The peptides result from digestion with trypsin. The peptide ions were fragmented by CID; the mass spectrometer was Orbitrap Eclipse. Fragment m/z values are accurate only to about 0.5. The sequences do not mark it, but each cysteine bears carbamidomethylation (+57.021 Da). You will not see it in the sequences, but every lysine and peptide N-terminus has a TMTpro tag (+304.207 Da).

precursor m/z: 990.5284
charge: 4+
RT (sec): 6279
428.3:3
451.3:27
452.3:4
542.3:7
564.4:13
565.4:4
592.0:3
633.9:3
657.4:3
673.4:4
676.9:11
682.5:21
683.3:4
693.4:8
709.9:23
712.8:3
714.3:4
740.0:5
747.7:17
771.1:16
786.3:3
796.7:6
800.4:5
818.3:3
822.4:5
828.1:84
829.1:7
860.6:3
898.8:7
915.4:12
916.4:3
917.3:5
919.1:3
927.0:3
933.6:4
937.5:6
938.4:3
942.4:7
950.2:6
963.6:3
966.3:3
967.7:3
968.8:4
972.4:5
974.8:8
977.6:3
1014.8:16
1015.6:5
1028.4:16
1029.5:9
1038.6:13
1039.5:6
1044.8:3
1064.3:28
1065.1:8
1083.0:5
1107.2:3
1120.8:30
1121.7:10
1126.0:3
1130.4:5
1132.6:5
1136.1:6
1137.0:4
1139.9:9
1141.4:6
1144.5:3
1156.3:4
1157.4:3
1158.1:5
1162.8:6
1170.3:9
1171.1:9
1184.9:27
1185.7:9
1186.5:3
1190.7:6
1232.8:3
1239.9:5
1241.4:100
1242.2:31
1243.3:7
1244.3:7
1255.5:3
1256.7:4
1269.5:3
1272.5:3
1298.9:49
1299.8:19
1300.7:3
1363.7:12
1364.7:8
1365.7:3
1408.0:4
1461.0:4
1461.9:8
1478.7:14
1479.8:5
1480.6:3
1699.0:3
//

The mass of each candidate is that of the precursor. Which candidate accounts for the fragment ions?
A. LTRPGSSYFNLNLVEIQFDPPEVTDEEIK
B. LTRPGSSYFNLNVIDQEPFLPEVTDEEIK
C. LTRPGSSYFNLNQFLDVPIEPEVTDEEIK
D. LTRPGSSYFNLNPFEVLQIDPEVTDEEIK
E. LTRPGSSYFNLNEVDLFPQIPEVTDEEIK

D, sequence LTRPGSSYFNLNPFEVLQIDPEVTDEEIK. Matched ions (b and y): 19 for A, 21 for B, 19 for C, 29 for D and 21 for E.

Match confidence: 99%
Marked peaks: 451.3 -> y1, 564.4 -> y2, 693.4 -> y3, 937.5 -> y5, 1038.6 -> y6, 1363.7 -> y9, 682.5 -> y9++, 1478.7 -> y10, 771.1 -> b11++, 828.1 -> b12++, 1014.8 -> b15++, 1064.3 -> b16++, 1120.8 -> b17++, 1184.9 -> b18++, 1241.4 -> b19++, 1298.9 -> b20++, 452.3 -> y1 13C, 565.4 -> y2 13C, 938.4 -> y5 13C, 1039.5 -> y6 13C, 1364.7 -> y9 13C, 1479.8 -> y10 13C